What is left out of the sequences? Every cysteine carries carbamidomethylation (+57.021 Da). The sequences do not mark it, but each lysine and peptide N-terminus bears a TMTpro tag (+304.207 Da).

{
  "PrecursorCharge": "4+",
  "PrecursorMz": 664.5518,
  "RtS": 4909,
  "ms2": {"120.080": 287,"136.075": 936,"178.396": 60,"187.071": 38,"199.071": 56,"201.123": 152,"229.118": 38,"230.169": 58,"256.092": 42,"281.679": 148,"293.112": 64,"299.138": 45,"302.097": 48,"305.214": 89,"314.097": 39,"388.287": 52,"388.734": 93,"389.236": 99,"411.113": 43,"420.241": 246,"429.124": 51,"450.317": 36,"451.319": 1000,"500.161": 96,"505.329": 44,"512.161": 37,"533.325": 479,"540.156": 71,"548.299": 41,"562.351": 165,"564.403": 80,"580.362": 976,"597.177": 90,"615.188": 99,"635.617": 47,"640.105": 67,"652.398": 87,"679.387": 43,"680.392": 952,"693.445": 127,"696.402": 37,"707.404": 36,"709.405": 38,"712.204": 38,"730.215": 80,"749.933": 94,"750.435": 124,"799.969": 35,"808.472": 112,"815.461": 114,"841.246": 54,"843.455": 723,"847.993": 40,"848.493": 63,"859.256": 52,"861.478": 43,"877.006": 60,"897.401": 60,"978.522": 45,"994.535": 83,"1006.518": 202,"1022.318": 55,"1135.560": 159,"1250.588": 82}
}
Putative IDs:
- DIFYYEDDS[Phospho]EGEDIEK: firm, 99%
Calculated mass: 2654.1810 Da; Precursor mass error: -1.1 ppm; Intensity explained: 77%; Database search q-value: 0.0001; Protein: Transcription termination factor 1 (TTF1, Q15361); Location: 864-879; Organism: Homo sapiens; Measured neutral mass: 2654.178 Da; Residues the ladder does not order: D8-E10, G11-E12
What each peak is: y1 (451.319) | y2 (580.362) | b3 (680.392) | Imm-Y (136.075) | b4 (843.455) | b2 (533.325) | Imm-F (120.080) | b1 (420.241) | b5 (1006.518) | y2-H2O (562.351) | b6 (1135.560) | int. DI-CO (201.123) | y2-H2O++ (281.679) | y3 (693.445) | a4 (815.461) | y4 (808.472) | intact tag (305.214) | a3 (652.398) | y6 (994.535) | b7 (1250.588) | int. YE (293.112) | int. GED (302.097) | a5 (978.522) | a2 (505.329) | int. DI (229.118) | int. EG (187.071)

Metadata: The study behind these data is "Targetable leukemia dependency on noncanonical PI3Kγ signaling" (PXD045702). The sample material stems from Homo sapiens. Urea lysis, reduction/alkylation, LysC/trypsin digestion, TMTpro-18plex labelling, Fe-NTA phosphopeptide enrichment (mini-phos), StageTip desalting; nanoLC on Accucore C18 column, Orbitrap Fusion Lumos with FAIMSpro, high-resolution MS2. Recorded for this sample: extract: phosphopeptide enrichment (Fe-NTA). The peptides result from digestion with trypsin. Measured on Orbitrap Fusion Lumos (HCD).